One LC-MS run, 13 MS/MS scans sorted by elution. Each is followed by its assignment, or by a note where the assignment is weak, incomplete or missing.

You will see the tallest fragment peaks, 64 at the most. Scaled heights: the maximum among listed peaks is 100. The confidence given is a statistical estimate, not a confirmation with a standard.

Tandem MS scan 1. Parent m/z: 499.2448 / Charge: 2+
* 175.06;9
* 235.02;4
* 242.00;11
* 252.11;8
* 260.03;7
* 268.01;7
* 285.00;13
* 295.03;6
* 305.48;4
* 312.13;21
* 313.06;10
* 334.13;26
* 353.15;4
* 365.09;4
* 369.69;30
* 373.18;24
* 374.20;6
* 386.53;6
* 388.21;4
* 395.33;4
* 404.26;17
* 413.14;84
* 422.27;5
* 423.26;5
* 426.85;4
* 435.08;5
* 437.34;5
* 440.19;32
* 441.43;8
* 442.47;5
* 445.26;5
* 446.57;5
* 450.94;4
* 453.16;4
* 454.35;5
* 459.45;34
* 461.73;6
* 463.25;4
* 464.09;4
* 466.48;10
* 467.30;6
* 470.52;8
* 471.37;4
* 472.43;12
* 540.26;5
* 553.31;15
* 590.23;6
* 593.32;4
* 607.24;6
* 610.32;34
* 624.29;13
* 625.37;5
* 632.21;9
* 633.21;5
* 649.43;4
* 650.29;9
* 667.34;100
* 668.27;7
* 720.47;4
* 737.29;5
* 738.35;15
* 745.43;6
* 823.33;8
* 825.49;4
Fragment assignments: {"175.06": "y1", "242.00": "b3-H2O", "260.03": "b3", "312.13": "y2", "334.13": "y6²⁺", "369.69": "y7²⁺", "388.21": "b5", "413.14": "y8²⁺", "422.27": "y3-H2O", "440.19": "y3", "445.26": "b6", "540.26": "b7-H2O", "553.31": "y4", "593.32": "y5-NH3", "610.32": "y5", "650.29": "y6-NH3", "667.34": "y6", "738.35": "y7", "823.33": "b9", "825.49": "y8"}
Top hit: GN(+0.98)SAGGLQHR [98%]

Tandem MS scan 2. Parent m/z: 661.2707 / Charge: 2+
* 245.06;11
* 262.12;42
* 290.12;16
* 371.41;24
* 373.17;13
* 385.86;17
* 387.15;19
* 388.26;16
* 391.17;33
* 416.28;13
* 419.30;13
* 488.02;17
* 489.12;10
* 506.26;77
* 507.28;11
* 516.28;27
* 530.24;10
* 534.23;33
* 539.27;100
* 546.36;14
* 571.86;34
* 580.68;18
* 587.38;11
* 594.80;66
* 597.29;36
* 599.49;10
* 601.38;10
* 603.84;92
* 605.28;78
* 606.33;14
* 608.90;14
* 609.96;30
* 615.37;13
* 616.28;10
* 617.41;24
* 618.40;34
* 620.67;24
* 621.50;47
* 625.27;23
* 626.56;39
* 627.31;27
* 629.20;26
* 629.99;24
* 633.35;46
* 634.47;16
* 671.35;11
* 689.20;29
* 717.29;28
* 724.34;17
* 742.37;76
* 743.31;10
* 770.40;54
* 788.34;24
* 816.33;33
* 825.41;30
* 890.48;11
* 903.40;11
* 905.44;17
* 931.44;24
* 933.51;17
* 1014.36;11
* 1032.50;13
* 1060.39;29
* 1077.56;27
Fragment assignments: none made
Top hit: none found

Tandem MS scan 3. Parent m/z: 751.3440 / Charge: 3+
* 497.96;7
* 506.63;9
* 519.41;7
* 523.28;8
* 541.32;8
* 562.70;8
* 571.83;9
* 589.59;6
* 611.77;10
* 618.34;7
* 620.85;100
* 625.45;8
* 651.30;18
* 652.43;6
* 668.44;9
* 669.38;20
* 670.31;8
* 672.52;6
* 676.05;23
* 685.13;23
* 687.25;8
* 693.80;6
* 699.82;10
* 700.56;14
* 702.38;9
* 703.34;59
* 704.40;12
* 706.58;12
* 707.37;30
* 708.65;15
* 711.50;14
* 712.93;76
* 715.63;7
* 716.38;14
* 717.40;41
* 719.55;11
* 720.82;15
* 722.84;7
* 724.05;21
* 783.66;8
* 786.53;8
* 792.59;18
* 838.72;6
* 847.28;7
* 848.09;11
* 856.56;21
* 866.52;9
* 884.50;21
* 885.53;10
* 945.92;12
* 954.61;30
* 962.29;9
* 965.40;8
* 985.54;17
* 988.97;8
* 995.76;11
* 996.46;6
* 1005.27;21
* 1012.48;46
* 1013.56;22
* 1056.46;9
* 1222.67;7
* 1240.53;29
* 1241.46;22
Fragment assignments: {"519.41": "y5", "523.28": "b5-H2O or y11-H3PO4²⁺", "541.32": "b5", "571.83": "y12-H3PO4²⁺", "620.85": "y12²⁺", "625.45": "b12-H2O²⁺", "669.38": "b6", "670.31": "b6 M+1", "676.05": "b13-H2O²⁺ or y13-H2O²⁺", "685.13": "b13²⁺ or y13²⁺", "699.82": "y14-H3PO4²⁺", "703.34": "y7", "704.40": "y7 M+1", "712.93": "y20³⁺", "786.53": "y8-H3PO4", "792.59": "y15²⁺", "856.56": "y16²⁺", "884.50": "b8", "885.53": "b8 M+1", "954.61": "y18²⁺", "985.54": "y9", "988.97": "b19²⁺", "1005.27": "y19²⁺", "1012.48": "b9", "1013.56": "b9 M+1", "1056.46": "y10", "1240.53": "y12", "1241.46": "y12 M+1"}
Top hit: DKTPVQSQQPSATT(+79.97)PSGADEK [30%] / DKTPVQSQQPS(+79.97)ATTPSGADEK [30%] / DKTPVQSQQPSAT(+79.97)TPSGADEK [30%]
Same sequence; the site is what is uncertain.

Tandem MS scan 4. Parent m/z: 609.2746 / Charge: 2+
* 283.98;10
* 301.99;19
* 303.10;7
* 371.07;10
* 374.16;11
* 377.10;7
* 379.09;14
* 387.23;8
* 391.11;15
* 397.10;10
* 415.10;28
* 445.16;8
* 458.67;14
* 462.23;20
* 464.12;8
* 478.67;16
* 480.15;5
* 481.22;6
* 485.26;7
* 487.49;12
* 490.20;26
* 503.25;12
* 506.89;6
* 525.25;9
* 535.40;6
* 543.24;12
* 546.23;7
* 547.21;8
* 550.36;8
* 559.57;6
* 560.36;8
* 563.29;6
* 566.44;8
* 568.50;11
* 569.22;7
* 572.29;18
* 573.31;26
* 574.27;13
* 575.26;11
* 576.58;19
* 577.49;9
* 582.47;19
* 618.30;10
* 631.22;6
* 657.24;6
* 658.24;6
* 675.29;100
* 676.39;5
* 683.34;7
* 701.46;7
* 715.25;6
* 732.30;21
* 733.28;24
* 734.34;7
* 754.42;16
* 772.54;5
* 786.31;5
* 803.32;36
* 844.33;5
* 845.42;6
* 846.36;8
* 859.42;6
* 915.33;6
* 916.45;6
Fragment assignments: {"283.98": "b3-H2O", "301.99": "b3", "303.10": "y2", "374.16": "y3", "387.23": "a4", "397.10": "b4-H2O", "415.10": "b4", "458.67": "y8²⁺", "485.26": "y4-H2O", "503.25": "y4", "525.25": "b5-H2O", "543.24": "b5", "618.30": "y5", "657.24": "y6-H2O", "675.29": "y6", "676.39": "y6 M+1", "715.25": "b7", "786.31": "y7-NH3", "803.32": "y7", "844.33": "b8", "915.33": "b9"}
Top hit: (+27.99)-SGELQGDEAQR [45%] / S(+27.99)GELQGDEAQR [40%]
Same sequence; the site is what is uncertain.

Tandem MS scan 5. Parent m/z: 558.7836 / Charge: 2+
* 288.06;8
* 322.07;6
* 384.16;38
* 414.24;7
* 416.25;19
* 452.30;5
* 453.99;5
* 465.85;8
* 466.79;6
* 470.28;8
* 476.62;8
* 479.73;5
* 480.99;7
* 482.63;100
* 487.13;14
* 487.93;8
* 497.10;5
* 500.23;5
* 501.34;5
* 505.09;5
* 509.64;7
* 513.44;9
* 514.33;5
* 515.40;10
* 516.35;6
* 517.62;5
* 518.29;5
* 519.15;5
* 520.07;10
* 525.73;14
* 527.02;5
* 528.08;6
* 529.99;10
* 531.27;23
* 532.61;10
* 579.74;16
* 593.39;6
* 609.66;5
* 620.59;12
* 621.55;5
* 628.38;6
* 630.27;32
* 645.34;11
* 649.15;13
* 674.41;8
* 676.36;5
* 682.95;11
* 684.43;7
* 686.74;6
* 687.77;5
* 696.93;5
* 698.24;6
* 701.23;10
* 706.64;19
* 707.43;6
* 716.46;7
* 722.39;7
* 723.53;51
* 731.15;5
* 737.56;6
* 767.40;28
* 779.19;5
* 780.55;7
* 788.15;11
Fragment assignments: {"322.07": "a2", "384.16": "y6²⁺", "416.25": "y3", "465.85": "y7²⁺", "487.13": "b3", "531.27": "y4", "630.27": "y5", "701.23": "b5", "767.40": "y6"}
Top hit: WYHVDIQR [99%]

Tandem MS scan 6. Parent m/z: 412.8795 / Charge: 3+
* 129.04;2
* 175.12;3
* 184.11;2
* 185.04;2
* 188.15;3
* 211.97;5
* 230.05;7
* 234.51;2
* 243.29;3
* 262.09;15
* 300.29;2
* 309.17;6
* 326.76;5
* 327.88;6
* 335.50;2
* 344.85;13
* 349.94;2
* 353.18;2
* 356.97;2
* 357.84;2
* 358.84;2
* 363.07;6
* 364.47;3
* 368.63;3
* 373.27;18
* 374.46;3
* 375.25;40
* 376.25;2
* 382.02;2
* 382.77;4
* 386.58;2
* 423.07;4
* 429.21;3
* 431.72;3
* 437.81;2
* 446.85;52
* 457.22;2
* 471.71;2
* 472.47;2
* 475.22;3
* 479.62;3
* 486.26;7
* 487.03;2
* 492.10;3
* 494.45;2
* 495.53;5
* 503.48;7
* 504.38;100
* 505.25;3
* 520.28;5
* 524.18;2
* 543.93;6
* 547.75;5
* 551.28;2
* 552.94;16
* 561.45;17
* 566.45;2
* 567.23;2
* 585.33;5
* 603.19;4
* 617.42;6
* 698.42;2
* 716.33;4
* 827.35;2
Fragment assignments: {"175.12": "y1", "230.05": "b2", "262.09": "y2", "309.17": "y5²⁺", "344.85": "b3", "373.27": "y6²⁺", "375.25": "y3", "376.25": "y3 M+1", "431.72": "b7²⁺", "446.85": "y7²⁺", "486.26": "y4-H2O", "492.10": "b4", "504.38": "y4 or y8²⁺", "561.45": "y9²⁺", "617.42": "y5"}
Top hit: N(+0.98)NDFKLELSR [50%] / NN(+0.98)DFKLELSR [45%]
Same sequence; the site is what is uncertain.

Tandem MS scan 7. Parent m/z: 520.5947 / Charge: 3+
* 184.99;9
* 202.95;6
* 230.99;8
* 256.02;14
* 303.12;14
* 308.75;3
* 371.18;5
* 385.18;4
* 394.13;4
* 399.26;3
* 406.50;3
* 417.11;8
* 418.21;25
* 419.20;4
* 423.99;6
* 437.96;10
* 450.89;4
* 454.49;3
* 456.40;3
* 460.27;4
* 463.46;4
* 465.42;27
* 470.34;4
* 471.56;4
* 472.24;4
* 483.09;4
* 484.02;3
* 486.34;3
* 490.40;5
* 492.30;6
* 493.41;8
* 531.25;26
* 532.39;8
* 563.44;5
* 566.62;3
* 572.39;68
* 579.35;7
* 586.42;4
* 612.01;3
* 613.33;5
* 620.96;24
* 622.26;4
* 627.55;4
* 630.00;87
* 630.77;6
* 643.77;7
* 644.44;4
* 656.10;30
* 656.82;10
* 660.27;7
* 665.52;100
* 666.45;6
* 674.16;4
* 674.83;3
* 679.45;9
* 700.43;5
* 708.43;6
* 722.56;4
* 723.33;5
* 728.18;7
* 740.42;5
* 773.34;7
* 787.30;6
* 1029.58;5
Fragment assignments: {"230.99": "b2", "303.12": "y3", "394.13": "b7²⁺", "417.11": "b4", "418.21": "y4", "419.20": "y4 M+1", "465.42": "y8²⁺", "531.25": "y5", "532.39": "y5 M+1", "572.39": "y10²⁺", "620.96": "y11-H2O²⁺ or b11-NH3²⁺", "630.00": "y11²⁺", "660.27": "y6", "665.52": "y12²⁺", "773.34": "y7", "787.30": "b7"}
Top hit: DS(+27.99)ADTLRLELDAGR [55%] / (+27.99)-DSADTLRLELDAGR [25%]
Same sequence; the site is what is uncertain.

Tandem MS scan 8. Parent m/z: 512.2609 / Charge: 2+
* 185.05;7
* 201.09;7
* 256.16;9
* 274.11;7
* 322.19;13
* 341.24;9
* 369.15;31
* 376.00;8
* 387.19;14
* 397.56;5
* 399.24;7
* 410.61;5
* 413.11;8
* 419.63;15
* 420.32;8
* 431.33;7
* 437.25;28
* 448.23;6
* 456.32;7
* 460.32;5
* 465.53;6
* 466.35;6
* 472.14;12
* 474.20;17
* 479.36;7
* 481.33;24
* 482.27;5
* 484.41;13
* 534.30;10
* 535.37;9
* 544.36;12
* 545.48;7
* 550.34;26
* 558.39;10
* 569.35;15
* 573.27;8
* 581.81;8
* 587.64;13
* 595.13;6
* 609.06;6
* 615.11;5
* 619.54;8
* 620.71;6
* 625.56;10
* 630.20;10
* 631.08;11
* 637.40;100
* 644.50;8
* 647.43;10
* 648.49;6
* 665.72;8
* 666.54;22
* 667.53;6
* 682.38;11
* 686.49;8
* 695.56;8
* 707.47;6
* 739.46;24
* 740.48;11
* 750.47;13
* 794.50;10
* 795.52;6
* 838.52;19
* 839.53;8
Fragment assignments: {"256.16": "b3-H2O", "274.11": "b3", "322.19": "y2", "369.15": "b4-H2O", "387.19": "b4", "420.32": "y3-NH3", "437.25": "y3", "456.32": "b5-H2O", "474.20": "b5", "550.34": "y4", "569.35": "b6-H2O", "637.40": "y5", "750.47": "y6"}
Top hit: (+27.99)-TGSISLDFR [80%] / TGS(+27.99)ISLDFR [5%]
Same sequence; the site is what is uncertain.

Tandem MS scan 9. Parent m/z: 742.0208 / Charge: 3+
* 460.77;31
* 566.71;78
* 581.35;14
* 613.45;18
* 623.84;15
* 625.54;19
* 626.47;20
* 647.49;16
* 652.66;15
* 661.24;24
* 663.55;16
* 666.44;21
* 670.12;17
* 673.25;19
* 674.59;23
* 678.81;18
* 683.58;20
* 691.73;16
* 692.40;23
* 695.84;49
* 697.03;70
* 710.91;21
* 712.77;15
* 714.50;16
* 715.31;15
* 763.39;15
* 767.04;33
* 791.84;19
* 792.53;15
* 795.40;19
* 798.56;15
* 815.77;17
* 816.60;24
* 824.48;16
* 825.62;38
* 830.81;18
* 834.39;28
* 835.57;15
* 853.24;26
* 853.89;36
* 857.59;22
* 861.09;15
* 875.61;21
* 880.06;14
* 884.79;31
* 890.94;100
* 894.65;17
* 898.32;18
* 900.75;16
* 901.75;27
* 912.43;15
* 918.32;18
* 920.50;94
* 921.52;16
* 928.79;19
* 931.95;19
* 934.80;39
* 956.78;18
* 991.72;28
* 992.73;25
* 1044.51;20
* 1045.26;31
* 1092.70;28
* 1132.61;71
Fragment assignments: {"460.77": "y7²⁺", "581.35": "y4", "623.84": "y10²⁺", "652.66": "y11²⁺ or b13²⁺", "692.40": "b6 or b14-H2O²⁺", "695.84": "y12²⁺", "763.39": "b7", "767.04": "y14²⁺", "834.39": "b8", "835.57": "b8 M+1", "853.89": "y15²⁺", "920.50": "y7", "1132.61": "y9"}
Top hit: TATMLC(+71.04)AASGNPDPEITWFK [40%]

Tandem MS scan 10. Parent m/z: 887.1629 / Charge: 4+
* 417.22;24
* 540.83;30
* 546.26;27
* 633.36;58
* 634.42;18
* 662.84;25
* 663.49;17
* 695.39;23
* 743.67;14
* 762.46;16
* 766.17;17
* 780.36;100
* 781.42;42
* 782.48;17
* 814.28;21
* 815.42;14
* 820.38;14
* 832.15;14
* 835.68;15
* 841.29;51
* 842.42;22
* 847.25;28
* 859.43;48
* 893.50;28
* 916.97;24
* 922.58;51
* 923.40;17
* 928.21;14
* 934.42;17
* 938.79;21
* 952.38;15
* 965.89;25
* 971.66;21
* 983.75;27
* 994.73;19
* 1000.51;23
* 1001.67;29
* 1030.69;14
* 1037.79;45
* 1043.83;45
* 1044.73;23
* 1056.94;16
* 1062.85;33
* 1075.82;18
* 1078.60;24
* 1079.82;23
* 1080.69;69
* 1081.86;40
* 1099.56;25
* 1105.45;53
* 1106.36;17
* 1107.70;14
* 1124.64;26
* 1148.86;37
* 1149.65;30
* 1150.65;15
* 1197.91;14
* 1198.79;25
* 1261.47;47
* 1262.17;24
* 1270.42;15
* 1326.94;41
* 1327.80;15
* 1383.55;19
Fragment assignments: {"417.22": "y5", "546.26": "y6", "633.36": "y7", "634.42": "y7 M+1", "762.46": "y8-H2O", "766.17": "b20³⁺", "780.36": "y8", "781.42": "y8 M+1", "847.25": "y17²⁺ or b23³⁺", "893.50": "y9", "922.58": "b25³⁺", "971.66": "b26³⁺", "983.75": "b17²⁺", "1043.83": "b28³⁺", "1062.85": "b29³⁺", "1105.45": "b31³⁺", "1148.86": "b20²⁺", "1197.91": "b21²⁺", "1270.42": "b23²⁺", "1326.94": "b24²⁺", "1383.55": "b25²⁺"}
Top hit: FC(+57.02)SEEEHPMEGPAHLTLNSEVGSLLFSEGGAGR picked at isotope +1 [90%] / FC(+57.02)SEEEHPMEGPAHLTLN(+0.98)SEVGSLLFSEGGAGR [5%]
The extra dalton could be deamidation or an isotope peak.

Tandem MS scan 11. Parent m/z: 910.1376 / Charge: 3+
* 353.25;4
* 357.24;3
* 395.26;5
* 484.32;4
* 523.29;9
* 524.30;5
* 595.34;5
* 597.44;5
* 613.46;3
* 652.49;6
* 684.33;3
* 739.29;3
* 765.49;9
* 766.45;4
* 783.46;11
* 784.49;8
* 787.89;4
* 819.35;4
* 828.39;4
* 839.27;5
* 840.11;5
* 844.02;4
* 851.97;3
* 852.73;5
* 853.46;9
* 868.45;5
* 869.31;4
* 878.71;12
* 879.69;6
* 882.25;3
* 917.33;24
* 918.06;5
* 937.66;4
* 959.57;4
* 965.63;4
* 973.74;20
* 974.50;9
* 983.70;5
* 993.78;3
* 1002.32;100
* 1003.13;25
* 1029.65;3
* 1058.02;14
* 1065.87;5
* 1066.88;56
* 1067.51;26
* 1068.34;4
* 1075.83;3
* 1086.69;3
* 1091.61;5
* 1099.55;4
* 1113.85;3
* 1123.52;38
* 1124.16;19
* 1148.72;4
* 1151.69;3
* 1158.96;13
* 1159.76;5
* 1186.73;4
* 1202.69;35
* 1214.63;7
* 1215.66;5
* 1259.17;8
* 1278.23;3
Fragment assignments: {"395.26": "b4-H2O", "484.32": "b5", "523.29": "y4", "597.44": "b6", "765.49": "b8-H2O", "766.45": "b8-H2O M+1", "783.46": "b8", "878.71": "b9-H2O", "879.69": "b9-H2O M+1", "917.33": "y16²⁺", "973.74": "y17²⁺", "1002.32": "y18²⁺", "1066.88": "y19²⁺", "1099.55": "y9", "1123.52": "y20²⁺", "1158.96": "y21²⁺", "1214.63": "y10", "1215.66": "y10 M+1"}
Top hit: VLLSAIEGIPGSDYVN(+0.98)ANYIDGYRK [65%] / VLLSAIEGIPGSDYVNAN(+0.98)YIDGYRK [25%]
Same sequence; the site is what is uncertain.

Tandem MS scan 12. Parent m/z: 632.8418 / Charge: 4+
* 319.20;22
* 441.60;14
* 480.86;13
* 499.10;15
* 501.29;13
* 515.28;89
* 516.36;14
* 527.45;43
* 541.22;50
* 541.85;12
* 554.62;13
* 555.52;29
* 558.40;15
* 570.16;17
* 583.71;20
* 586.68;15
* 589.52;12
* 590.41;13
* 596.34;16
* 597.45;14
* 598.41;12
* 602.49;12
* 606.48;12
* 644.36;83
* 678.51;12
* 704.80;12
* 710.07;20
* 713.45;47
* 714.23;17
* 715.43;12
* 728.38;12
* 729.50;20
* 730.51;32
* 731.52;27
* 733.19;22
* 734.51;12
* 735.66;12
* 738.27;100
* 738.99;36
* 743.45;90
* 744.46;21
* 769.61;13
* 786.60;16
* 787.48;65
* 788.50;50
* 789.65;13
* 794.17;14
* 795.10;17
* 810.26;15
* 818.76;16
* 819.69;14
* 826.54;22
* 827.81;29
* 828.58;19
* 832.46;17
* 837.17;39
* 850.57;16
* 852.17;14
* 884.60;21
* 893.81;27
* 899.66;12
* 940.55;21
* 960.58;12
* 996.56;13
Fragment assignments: {"319.20": "y3", "501.29": "b5", "515.28": "y5", "516.36": "y5 M+1", "527.45": "b10²⁺", "596.34": "b6-H2O", "602.49": "y11²⁺", "644.36": "y6", "710.07": "y14²⁺", "713.45": "b7", "738.27": "y15²⁺", "743.45": "y7", "744.46": "y7 M+1", "795.10": "y16²⁺", "826.54": "b8", "837.17": "b17²⁺", "852.17": "y17²⁺", "893.81": "b18²⁺", "940.55": "b9"}
Top hit: SGAVWLVINLGSGAFEALVEPVN(+0.98)GK [85%]

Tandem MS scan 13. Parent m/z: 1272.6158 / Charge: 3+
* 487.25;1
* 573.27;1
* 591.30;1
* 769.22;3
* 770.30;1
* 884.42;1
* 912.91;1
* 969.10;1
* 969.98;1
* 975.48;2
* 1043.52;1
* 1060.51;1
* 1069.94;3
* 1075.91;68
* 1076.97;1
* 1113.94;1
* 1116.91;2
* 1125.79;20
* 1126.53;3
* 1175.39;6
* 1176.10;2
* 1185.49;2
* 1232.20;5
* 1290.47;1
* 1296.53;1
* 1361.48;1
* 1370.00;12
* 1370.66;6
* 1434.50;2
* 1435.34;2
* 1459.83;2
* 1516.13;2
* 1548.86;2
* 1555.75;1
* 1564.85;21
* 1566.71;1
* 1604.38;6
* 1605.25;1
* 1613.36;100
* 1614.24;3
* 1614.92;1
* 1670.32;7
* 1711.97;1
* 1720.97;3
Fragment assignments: {"769.22": "y7", "770.30": "y7 M+1", "1069.94": "y27-H2O³⁺", "1075.91": "y27³⁺", "1125.79": "y19²⁺", "1175.39": "y20²⁺", "1232.20": "y21²⁺", "1370.00": "y23²⁺", "1564.85": "y26²⁺ or y13", "1604.38": "y27-H2O²⁺", "1613.36": "y27²⁺", "1670.32": "y28²⁺", "1720.97": "y29²⁺"}
Top hit: YVITNPPYEFELVPTDLIFC(+57.02)LMQ(+0.98)FDHNAGQSR [20%] / YVITNPPYEFELVPTDLIFC(+57.02)LMQFDHN(+0.98)AGQSR [15%] / YVITNPPYEFELVPTDLIFC(+57.02)LMQFDHNAGQ(+0.98)SR [5%]
Same sequence; the site is what is uncertain.

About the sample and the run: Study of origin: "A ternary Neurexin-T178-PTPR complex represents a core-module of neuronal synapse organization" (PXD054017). Organisms in this study: Mus musculus and Rattus norvegicus. Sample conditions: material: brain membrane fraction; treatment: affinity purification with anti-NRX1-3; method: Orbitrap Elite, CID top10. The digest was prepared with trypsin. Fragmented by CID. The fragment scans are low resolution (about ±0.5 m/z).